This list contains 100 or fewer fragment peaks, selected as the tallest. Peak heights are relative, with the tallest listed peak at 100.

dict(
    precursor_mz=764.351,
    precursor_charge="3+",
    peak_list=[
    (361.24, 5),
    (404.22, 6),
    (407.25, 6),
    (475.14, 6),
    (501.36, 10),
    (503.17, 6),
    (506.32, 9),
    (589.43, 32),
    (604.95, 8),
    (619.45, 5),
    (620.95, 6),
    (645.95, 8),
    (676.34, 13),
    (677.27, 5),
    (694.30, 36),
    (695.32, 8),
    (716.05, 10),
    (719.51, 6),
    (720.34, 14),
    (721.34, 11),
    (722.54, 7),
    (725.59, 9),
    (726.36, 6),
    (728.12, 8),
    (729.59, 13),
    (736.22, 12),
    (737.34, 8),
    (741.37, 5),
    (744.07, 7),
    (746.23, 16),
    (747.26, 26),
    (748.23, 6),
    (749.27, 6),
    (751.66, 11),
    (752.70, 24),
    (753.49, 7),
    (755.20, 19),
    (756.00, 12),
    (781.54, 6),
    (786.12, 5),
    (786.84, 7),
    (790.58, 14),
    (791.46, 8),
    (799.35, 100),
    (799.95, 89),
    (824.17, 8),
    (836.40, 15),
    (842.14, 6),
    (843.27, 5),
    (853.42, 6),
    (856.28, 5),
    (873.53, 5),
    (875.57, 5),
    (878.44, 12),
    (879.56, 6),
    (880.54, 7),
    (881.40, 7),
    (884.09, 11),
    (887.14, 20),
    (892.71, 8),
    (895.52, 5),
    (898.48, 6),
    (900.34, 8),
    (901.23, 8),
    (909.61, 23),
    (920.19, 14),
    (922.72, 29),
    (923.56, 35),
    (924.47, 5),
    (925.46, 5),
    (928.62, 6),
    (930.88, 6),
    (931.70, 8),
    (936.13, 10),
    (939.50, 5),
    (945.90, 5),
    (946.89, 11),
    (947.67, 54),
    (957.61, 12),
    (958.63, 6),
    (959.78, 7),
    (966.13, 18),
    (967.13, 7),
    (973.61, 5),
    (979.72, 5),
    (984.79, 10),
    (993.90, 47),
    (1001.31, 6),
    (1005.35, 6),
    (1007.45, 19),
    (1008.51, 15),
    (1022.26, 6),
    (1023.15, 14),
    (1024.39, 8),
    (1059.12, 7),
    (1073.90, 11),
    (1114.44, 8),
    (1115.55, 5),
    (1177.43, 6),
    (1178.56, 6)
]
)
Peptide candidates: {"SC(+57.02)ILGYFC(+57.02)LPC(+57.02)TVC(+57.02)NVATR": "very high, 99%"}
Modified residues: carbamidomethylation on C2, carbamidomethylation on C8, carbamidomethylation on C11 and carbamidomethylation on C14; Molecular formula: C97H155N27O29S4; Monoisotopic mass: 2290.0367 Da; Observed mass: 2290.031 Da
Ion assignments:
589.43	y10^2
645.95	y11^2
676.34	b6-H2O
677.27	b6-H2O 13C
694.30	b6
695.32	b6 13C
720.34	y6
799.35	y13^2
909.61	y15^2
923.56	b15^2
966.13	y16^2
1001.31	b8
1114.44	b9
1115.55	b9 13C
1177.43	y10

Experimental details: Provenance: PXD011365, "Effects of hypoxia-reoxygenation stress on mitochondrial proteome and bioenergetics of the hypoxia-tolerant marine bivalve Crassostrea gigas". Sample source (organism): Magallana gigas. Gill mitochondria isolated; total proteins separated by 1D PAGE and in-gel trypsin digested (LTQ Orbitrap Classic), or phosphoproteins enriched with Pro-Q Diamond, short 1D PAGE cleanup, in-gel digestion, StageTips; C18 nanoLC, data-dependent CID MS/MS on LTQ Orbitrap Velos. Protease for the digest: trypsin. Fragments were measured at unit resolution, so match them within 0.5 m/z.